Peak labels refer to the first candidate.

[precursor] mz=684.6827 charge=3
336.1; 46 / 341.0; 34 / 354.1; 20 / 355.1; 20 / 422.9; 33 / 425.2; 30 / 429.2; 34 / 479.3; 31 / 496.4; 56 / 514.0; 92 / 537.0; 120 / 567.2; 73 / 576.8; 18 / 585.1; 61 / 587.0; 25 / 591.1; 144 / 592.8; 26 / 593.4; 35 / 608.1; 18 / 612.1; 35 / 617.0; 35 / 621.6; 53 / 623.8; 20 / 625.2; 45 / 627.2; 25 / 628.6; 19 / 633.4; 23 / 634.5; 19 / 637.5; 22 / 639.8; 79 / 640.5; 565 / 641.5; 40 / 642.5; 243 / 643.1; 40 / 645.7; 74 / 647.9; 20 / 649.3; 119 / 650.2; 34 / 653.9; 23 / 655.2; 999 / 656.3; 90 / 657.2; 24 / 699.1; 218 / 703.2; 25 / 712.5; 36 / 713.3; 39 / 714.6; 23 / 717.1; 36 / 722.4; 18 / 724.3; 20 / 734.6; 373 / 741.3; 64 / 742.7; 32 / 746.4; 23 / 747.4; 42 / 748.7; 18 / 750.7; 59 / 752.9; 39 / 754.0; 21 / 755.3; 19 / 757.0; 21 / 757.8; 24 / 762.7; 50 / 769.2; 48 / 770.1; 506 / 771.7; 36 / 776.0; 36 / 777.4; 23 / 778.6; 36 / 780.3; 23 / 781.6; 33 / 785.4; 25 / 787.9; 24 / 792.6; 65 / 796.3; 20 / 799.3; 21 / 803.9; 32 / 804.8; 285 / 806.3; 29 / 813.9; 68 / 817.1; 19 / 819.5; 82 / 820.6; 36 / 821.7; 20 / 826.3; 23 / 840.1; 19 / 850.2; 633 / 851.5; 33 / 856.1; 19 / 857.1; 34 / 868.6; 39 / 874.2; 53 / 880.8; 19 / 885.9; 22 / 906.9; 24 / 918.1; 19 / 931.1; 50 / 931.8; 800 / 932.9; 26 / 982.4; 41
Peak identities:
ion	m/z
y3	354.1
y4	514.0
y5	585.1
b11++	642.5
b17+++ or b5-NH3	655.2
b12++	699.1
b13++	734.6
y7	769.2
b14++	770.1
b15++	850.2
b16++	931.8
Peptide: DPFRRGDNILVLAAC(+57.02)YTA [99%]
Modifications: carbamidomethylation on C15 | Formula: C90H142N26O27S | Error: +0.2 ppm | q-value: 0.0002 | Order not fixed by the main ion series: D1-V11, T17-A18

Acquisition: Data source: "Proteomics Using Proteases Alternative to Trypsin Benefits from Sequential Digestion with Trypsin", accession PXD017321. The biological source of the sample is Schizosaccharomyces pombe OY26. Experimental condition: strain: oy26; material: whole cell lysate; extract: in-gel digest with AspN. The proteins underwent Asp-N digestion. Instrument: LTQ Orbitrap Elite (fragmentation by CID). Low-resolution MS/MS; allow 0.5 m/z on fragment masses.